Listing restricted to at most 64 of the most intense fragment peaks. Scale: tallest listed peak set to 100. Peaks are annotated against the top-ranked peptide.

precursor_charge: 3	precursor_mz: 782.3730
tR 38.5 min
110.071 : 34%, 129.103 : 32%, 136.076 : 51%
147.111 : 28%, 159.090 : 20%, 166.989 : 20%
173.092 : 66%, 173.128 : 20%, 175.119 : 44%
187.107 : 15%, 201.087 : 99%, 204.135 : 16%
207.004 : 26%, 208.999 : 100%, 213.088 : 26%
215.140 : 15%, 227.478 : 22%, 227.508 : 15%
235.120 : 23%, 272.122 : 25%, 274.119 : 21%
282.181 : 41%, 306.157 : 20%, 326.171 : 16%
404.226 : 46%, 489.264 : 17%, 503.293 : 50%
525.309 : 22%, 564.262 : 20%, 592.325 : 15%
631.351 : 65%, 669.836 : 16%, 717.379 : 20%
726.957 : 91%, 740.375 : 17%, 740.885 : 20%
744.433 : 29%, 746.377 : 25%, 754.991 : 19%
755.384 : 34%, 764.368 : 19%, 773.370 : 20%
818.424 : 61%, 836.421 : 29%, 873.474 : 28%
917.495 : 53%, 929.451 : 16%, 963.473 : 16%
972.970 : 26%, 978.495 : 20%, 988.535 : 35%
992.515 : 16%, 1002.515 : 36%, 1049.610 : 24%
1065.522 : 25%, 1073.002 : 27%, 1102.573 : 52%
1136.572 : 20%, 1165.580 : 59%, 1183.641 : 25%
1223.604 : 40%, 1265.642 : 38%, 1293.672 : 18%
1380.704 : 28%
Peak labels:
y1 +R 175.119
y4 +TAG 404.226
y5 +V 503.293
y6 +Q 631.351
y7 +L 744.433
y8 +E 873.474
y9 +E 1002.515
y10 +Y 1165.580
y11 +K 1293.672
y12 +S 1380.704
y14^2+ +YQ 836.421
y15^2+ +W 929.451
y16^2+ +S 972.970
y18^2+ +AE 1073.002
b2 +AE 201.087
b3 +A 272.122
y13-NH3^2+ 746.377
a2 173.092
Imm-Y 136.076
Imm-W 159.090
Putative IDs:
1. AEAESWYQSKYEELQVTAGR 99%
Theoretical neutral mass: 2344.0972 Da | Error: +0.0 ppm | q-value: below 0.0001 | Observed mass: 2344.097 Da
Probably mixed in: VSLYNAVTVEDVQK, charge 2, m/z 782.92; its peaks: y1 147.111, b2 187.107, y4 489.264, y6 717.379, y7 818.424, y8 917.495, y10 1102.573

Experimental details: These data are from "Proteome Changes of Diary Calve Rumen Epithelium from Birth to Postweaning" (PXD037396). Sampled organism(s): Bos taurus. Rumen epithelium ground in liquid nitrogen, lysed in urea buffer, reduced, alkylated, acetone precipitated, trypsin digested and C18 desalted. Label-free nanoLC-MS/MS on a C18 column with a Q Exactive HF, data-dependent top-40 HCD. Experimental condition: strain: Holstein; material: rumen epithelium. Enzyme: trypsin. Fragmentation by HCD; spectra measured on Q Exactive HF.